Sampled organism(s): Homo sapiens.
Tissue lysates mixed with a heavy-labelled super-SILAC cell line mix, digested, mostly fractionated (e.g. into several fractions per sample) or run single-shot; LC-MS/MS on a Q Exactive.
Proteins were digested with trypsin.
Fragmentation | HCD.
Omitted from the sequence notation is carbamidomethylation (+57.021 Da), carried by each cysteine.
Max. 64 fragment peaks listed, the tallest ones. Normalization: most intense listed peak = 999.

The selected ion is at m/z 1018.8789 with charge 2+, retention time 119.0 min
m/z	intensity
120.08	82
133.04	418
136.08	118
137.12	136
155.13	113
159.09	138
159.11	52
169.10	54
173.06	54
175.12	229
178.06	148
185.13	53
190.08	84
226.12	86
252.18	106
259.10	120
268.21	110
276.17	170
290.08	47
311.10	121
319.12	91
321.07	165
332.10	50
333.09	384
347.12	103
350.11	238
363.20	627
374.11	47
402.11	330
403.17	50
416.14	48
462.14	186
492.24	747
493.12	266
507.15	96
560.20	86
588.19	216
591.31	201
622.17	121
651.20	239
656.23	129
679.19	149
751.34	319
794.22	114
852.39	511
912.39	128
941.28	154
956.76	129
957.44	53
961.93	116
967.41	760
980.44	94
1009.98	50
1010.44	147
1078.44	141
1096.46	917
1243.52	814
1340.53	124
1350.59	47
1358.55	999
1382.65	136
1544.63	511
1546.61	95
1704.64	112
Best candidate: GDCCWDFEDTCVESTR 99%
Modified residues: only the fixed ones
Chemical formula: C81H117N23O33S3
Precursor error: +4.2 ppm
Intensity explained: 72%
Bond coverage: 14 of 15
Source protein: Ectonucleotide pyrophosphatase/phosphodiesterase family member 3 (ENPP3, O14638)
Position in protein: 79-94
Assignments: 175.12 -> y1 +R, 276.17 -> y2 +T, 363.20 -> y3 +S, 492.24 -> y4 +E, 591.31 -> y5 +V, 751.34 -> y6 +C, 852.39 -> y7 +T, 967.41 -> y8 +D, 1096.46 -> y9 +E, 1243.52 -> y10 +F, 1358.55 -> y11 +D, 1544.63 -> y12 +W, 173.06 -> b2 +GD, 333.09 -> b3 +C, 493.12 -> b4 +C, 679.19 -> b5 +W, 794.22 -> b6 +D, 1078.44 -> y9-H2O, 1340.53 -> y11-H2O, 651.20 -> a5, 319.12 -> internal-CW-CO, 321.07 -> internal-CC, 347.12 -> internal-CW, 462.14 -> internal-CWD, 507.15 -> internal-CCW, 622.17 -> internal-DCCW, 120.08 -> imm(F), 133.04 -> imm(C(cam)), 159.09 -> imm(W)